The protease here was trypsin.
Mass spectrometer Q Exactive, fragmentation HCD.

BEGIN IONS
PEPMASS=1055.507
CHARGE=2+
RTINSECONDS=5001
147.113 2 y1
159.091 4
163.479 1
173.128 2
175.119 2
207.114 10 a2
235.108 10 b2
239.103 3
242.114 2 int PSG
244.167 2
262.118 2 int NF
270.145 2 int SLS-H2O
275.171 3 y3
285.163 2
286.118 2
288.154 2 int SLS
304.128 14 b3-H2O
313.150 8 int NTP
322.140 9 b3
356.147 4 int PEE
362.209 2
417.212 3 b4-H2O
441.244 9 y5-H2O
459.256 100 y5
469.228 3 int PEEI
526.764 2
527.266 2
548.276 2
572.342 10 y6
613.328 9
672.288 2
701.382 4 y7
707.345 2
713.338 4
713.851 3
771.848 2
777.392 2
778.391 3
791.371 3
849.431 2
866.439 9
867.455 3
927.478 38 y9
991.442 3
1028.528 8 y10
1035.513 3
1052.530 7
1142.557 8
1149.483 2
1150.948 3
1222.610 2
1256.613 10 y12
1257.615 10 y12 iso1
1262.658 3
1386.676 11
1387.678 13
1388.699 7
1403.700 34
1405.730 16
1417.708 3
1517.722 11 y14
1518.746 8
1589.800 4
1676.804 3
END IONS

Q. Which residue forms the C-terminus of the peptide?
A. That is lysine (K).

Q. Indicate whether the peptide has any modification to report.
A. No, none to report.

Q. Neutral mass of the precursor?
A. 2108.999 Da = 2 × (m/z − 1.00728).

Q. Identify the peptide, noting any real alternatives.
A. SFSLSANFNNTPEEIPSGAK
Probability: 99%

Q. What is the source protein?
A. Zinc finger protein with KRAB and SCAN domains 1 (Zkscan1, Q4KLI1), residues 355 to 374.

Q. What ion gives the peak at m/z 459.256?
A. At m/z 459.256: y5, corresponding to the last 5 residues (PSGAK), charge 1+.

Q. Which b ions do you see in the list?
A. b2 and b3.

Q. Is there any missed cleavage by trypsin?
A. No missed sites.